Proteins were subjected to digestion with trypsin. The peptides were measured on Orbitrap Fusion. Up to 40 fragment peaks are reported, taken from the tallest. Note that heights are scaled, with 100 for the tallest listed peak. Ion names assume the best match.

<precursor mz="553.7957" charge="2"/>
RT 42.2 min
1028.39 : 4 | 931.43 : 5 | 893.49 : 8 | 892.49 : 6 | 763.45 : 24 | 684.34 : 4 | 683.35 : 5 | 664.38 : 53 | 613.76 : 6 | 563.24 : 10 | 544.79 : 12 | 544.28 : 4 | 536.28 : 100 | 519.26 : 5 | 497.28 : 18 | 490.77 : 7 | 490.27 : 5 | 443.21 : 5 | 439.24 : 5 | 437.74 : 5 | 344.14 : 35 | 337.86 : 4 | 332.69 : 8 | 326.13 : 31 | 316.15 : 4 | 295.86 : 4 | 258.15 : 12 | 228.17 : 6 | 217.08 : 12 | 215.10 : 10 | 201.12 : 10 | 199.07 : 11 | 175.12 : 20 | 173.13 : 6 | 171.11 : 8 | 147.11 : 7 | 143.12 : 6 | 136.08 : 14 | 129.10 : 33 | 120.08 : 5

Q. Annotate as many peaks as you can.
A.
175.12: y1 +R
439.24: y3 +TY
536.28: y4 +P
664.38: y5 +K
332.69: y5++
763.45: y6 +V
892.49: y7 +E
490.27: y8++ +S
215.10: b2 +(fo)-VS
344.14: b3 +E
443.21: b4 +V
519.26: y4-NH3
437.74: y7-H2O++
326.13: b3-H2O
316.15: a3
544.79: precursor-H2O++
199.07: SE-H2O internal
217.08: SE internal
228.17: VK internal
136.08: imm. Y
490.77: y8++ 13C

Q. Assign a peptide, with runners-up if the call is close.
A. (fo)-VSEVKPTYR [0.90]

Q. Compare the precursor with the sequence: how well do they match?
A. The error is +0.1 ppm, given a calculated m/z of 553.7957.

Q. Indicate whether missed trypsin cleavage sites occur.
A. No.

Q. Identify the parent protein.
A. Transcriptional activator protein Pur-alpha (Pura, P42669), residues 245 to 253.

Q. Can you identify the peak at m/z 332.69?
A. The peak at m/z 332.69 is y5++: the last 5 residues (KPTYR), charge 2+.